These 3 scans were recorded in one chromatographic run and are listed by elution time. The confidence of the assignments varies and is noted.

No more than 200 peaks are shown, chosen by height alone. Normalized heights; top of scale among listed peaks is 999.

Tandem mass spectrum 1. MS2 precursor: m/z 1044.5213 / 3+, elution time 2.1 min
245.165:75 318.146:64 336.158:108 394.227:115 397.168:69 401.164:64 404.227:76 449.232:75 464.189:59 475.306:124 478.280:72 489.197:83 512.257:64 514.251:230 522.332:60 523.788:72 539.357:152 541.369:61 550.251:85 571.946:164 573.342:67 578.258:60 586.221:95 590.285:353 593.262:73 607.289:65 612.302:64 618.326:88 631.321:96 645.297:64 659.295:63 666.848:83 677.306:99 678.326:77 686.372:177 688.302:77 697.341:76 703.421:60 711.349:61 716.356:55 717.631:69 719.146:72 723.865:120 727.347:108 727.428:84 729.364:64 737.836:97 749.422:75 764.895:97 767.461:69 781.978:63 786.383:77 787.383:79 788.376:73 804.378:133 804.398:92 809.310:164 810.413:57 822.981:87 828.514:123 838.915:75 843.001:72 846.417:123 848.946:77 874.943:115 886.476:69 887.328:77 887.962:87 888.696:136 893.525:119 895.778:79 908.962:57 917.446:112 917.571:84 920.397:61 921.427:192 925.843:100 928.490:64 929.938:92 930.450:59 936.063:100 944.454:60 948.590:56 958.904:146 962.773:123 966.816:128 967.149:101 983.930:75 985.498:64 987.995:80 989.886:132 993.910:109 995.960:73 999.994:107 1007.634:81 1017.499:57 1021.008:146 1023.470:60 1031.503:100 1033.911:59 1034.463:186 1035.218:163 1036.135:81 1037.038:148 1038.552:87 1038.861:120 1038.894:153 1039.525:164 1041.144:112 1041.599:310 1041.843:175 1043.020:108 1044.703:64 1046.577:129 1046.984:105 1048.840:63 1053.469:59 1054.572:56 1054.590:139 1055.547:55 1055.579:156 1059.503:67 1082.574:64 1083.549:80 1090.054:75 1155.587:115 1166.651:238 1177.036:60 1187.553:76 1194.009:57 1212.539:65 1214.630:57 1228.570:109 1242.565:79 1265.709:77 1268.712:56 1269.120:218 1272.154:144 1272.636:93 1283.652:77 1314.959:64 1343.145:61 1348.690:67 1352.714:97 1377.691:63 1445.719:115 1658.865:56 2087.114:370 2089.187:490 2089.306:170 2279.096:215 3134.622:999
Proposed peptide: AYTLFEKDDEYVVIDGEVKIVDEQTGR [0.90]
Theoretical neutral mass: 3130.5346 Da; Species: Chryseobacterium nematophagum; Precursor neutral mass: 3130.542 Da
Peak labels: b3-H2O+ = 318.146, b3+ = 336.158, b4+ = 449.232, y5+ = 590.285, b11++ = 688.302, b12++ = 737.836, y7+ = 804.378, b16-NH3++ = 921.427, b16++ = 929.938, b20-H2O++ = 1155.587, b10+ = 1212.539, y13+ = 1445.719, y20+ = 2279.096

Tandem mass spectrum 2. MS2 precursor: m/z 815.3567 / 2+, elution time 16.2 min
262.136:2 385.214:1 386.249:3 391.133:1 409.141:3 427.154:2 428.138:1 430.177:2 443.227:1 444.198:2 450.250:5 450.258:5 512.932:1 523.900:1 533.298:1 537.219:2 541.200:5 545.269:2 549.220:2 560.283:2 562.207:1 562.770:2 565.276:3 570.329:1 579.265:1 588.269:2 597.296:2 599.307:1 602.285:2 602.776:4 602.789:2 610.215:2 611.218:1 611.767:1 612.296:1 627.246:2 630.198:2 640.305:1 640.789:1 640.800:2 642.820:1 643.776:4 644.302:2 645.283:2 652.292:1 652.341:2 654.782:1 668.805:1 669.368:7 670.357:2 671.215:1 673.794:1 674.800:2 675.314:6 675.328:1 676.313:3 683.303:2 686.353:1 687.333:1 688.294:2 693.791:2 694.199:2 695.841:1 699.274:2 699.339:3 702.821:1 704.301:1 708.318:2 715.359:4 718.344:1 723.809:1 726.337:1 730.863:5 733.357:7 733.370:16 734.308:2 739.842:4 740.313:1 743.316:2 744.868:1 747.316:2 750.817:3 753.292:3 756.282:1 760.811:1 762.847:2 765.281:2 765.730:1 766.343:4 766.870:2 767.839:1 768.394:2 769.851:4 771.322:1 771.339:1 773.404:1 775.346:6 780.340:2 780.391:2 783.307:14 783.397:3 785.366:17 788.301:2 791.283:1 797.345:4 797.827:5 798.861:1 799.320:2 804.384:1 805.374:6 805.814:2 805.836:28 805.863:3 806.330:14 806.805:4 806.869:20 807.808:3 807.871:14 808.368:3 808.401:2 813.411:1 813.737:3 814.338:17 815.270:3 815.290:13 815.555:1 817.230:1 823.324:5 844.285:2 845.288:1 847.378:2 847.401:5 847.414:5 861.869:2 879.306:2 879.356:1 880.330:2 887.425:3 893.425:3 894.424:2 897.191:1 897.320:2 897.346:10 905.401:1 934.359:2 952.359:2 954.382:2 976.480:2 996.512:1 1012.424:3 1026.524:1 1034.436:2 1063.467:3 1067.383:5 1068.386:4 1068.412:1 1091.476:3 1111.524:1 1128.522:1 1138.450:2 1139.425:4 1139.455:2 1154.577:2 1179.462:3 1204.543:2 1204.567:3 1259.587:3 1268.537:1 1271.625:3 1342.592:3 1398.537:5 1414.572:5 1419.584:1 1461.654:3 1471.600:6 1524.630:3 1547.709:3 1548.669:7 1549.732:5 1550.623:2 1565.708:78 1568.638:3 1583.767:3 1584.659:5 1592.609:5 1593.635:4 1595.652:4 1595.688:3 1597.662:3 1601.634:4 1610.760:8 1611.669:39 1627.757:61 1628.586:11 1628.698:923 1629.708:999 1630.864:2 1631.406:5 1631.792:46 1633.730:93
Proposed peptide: [Gln->pyro-Glu]-QGGGSGGGNQNPADM[Oxidation]RK [0.60]
Precursor neutral mass: 1628.699 Da
Peak labels: y3-CH4SO+ = 386.249, b6-H2O+ = 409.141, b6+ = 427.154, y3+ = 450.250, b8+ = 541.200, y9++ = 545.269, y4+ = 565.276, y11++ = 602.285, y11++ isotope = 602.789, y6-CH4SO+ = 669.368, y14++ = 702.821, y6-H2O+ = 715.359, y6+ = 733.370, b10-H2O+ = 765.281, b10+ = 783.307, y7+ = 847.414, b11-NH3+ = 880.330, b11+ = 897.346, y10-H2O+ = 1128.522, y15+ = 1461.654, parent+ = 1629.708

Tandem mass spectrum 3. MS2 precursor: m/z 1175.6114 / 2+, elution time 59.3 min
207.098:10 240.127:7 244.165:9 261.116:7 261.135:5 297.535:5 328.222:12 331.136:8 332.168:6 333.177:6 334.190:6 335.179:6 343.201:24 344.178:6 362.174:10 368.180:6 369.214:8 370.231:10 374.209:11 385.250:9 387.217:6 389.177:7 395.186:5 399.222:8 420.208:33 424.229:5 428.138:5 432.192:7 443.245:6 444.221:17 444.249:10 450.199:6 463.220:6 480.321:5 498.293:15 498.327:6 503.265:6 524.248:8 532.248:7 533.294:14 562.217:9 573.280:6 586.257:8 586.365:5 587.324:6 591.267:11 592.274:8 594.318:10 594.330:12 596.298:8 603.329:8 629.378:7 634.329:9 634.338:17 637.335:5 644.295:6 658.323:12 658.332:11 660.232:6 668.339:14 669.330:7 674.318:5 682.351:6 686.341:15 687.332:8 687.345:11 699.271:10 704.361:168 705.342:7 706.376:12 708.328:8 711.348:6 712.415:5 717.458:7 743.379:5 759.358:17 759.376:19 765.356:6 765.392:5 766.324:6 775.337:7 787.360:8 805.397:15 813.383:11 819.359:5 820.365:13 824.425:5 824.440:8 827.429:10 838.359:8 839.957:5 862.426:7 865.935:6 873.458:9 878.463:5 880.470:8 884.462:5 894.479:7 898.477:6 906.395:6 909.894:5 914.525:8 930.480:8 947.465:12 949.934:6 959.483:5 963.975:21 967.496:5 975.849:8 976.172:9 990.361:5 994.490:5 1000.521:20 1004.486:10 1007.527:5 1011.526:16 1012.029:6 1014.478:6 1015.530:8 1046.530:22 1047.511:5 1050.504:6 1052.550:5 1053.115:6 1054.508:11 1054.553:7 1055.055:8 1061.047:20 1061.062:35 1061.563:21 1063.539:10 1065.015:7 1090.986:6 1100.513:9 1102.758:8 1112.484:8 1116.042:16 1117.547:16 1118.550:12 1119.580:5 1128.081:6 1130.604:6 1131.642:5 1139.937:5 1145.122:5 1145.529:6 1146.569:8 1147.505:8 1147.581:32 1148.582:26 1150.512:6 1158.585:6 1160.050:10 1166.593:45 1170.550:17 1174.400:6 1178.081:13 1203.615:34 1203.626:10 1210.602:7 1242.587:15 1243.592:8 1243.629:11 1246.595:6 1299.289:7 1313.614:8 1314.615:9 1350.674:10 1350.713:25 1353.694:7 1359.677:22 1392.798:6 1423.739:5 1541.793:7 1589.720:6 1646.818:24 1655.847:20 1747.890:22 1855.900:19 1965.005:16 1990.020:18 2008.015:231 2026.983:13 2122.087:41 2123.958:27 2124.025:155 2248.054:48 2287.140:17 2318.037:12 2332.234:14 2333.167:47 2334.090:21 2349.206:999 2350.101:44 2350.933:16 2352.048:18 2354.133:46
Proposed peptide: TQLPYTPQAFPVELMTISGEK [0.90]
Theoretical neutral mass: 2349.1926 Da; Precursor neutral mass: 2349.208 Da
Peak labels: y3+ = 333.177, b3+ = 343.201, int LPY = 374.209, y4+ = 420.208, int PQAF = 444.221, y5+ = 533.294, y6+ = 634.338, int PYTPQA = 658.323, b6-H2O+ = 686.341, b6-NH3+ = 687.332, b6-H2O+ isotope = 687.345, b6+ = 704.361, y7+ = 765.392, y16-NH3++ = 865.935, y8+ = 878.463, y17-NH3++ = 947.465, b9+ = 1000.521, y19-NH3++ = 1052.550, y19++ = 1061.047, a10+ = 1119.580, b10+ = 1147.581, b10+ isotope = 1148.582, parent-H2O++ = 1166.593, y11+ = 1203.626, y12+ = 1350.713, y15+ = 1646.818, y16+ = 1747.890, y18-H2O+ = 1990.020, y18+ = 2008.015

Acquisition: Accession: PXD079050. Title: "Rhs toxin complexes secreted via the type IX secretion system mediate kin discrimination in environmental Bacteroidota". Sample source (organism): Chryseobacterium nematophagum. Recorded for this sample: material: culture supernatant (secreted proteins); time: overnight culture; extract: TCA precipitation. Protein digestion was performed with trypsin. The mass spectrometer was timsTOF HT.